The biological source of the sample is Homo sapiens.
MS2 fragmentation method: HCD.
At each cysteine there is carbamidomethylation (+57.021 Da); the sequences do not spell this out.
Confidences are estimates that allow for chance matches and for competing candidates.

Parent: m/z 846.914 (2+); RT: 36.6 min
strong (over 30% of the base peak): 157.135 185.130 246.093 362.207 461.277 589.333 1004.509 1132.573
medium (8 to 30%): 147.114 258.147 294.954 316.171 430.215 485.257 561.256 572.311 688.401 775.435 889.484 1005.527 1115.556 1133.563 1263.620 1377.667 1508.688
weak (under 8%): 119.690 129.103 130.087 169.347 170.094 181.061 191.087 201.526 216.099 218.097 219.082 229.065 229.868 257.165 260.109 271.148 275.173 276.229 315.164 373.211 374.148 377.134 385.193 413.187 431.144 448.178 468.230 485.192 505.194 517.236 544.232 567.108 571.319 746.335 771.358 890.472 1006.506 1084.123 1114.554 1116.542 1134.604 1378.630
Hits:
  AIMNMQDNSVQVSQK, probability 99%
Modified residues: none
Chemical formula: C68H117N21O25S2
Theoretical neutral mass: 1691.7971 Da
Share of listed intensity explained: 79%
Backbone bonds with an ion: 13 of 14
From protein: Glypican-4 (GPC4, O75487)
Precursor neutral mass: 1691.813 Da
Order not shown by the fragments: A1-I2
Assignments:
129.103	y1-H2O
130.087	y1-NH3
147.114	y1
157.135	a2
185.130	b2
216.099	internal SQ
218.097	internal MN-CO
246.093	internal MN
257.165	y2-H2O
258.147	y2-NH3
260.109	internal MQ
275.173	y2
316.171	b3
362.207	y3
377.134	internal MNM
413.187	b4-NH3
430.215	b4
461.277	y4
505.194	internal MNMQ
544.232	b5-NH3
561.256	b5
571.319	y5-H2O
572.311	y5-NH3
589.333	y5
688.401	y6
746.335	y13-NH3^2+
775.435	y7
889.484	y8
1004.509	y9
1114.554	y10-H2O
1115.556	y10-NH3
1132.573	y10
1263.620	y11
1377.667	y12
1508.688	y13